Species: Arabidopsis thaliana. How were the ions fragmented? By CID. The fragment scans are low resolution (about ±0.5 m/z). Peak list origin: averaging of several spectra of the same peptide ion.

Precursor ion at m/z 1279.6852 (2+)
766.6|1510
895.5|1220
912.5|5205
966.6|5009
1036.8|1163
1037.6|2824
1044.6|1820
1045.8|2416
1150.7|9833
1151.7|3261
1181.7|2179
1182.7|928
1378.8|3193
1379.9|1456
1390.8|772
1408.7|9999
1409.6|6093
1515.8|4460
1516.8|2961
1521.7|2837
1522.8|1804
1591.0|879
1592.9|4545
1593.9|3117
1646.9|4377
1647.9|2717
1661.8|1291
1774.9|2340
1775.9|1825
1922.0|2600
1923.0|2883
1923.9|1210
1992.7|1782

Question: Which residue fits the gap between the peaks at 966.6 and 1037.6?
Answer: Here the gap is 71.0, a match for alanine (A) with its residue mass of 71.0.

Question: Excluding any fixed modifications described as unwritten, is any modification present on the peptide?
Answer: Yes, this peptide carries an iTRAQ 8-plex tag on the N-terminus and an iTRAQ 8-plex tag on K17.

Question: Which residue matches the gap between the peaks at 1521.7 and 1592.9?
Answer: The spacing of 71.2 matches alanine (A), whose residue mass is 71.0.

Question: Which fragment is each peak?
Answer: 1408.7 (b9); 1150.7 (y8); 1409.6 (b9 isotope); 912.5 (b5); 966.6 (y6); 1592.9 (b11); 1515.8 (y11); 1646.9 (y12); 1151.7 (y8 isotope); 1378.8 (y10); 1593.9 (b11 isotope); 1516.8 (y11 isotope); 1923.0 (b14 isotope); 1521.7 (b10); 1037.6 (y7); 1647.9 (y12 isotope); 1922.0 (b14); 1774.9 (b13-H2O); 1775.9 (b13-H2O isotope); 1522.8 (b10 isotope); 766.6 (y4); 1379.9 (y10 isotope); 1661.8 (b12-H2O); 895.5 (b5-NH3); 1390.8 (b9-H2O)

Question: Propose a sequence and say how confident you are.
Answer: [iTRAQ8plex]-EDYTVMHLDLASLESVK[iTRAQ8plex] (99%)

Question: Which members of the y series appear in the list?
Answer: y4, y6, y7, y8, y10, y11 and y12.

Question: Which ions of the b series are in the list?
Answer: b5, b9, b10, b11 and b14.